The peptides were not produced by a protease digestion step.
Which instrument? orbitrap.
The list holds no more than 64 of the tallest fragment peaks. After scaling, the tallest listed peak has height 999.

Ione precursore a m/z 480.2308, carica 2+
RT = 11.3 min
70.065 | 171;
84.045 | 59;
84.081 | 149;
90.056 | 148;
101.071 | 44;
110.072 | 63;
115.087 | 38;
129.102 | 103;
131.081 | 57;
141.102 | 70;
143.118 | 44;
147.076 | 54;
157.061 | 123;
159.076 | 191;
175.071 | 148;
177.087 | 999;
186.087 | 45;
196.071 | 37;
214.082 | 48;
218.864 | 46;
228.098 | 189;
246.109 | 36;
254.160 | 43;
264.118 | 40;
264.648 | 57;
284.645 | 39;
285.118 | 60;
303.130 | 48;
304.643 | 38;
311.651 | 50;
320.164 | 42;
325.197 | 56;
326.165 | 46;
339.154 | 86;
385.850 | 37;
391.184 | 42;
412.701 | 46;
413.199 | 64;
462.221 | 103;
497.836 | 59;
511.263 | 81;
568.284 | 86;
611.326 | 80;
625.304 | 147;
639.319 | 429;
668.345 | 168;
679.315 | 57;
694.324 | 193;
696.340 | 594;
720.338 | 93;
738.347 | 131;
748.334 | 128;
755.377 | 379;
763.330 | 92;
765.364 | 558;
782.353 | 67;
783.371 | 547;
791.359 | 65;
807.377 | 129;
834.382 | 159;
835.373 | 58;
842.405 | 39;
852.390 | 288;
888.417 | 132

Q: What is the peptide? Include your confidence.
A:
1. APREGQGSSA [99%]

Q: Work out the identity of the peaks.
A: 177.087 y(2), 696.340 b(7), 765.364 b(8)-H2O, 783.371 b(8), 639.319 b(6), 755.377 a(8), 852.390 b(9)-H2O, 159.076 y(2)-H2O, 70.065 Imm-P, 668.345 a(7), 175.071 int. SS, 90.056 y(1), 625.304 int. PREGQG, 888.417 y(9), 157.061 int. SS-H2O, 568.284 int. PREGQ, 511.263 b(5), 611.326 a(6), 141.102 a(2), 791.359 y(8), 84.045 Imm-E-H2O, 679.315 b(7)-NH3, 325.197 b(3), 147.076 int. SS-CO, 311.651 b(6)-NH3++, 303.130 y(4)-H2O, 186.087 int. GQ, 101.071 Imm-Q, 254.160 int. PR, 320.164 b(6)++, 264.118 y(3), 246.109 y(3)-H2O

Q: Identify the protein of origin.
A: Calcium/calmodulin-dependent protein kinase type IV (CAMK4, Q16566), residues 449 to 458.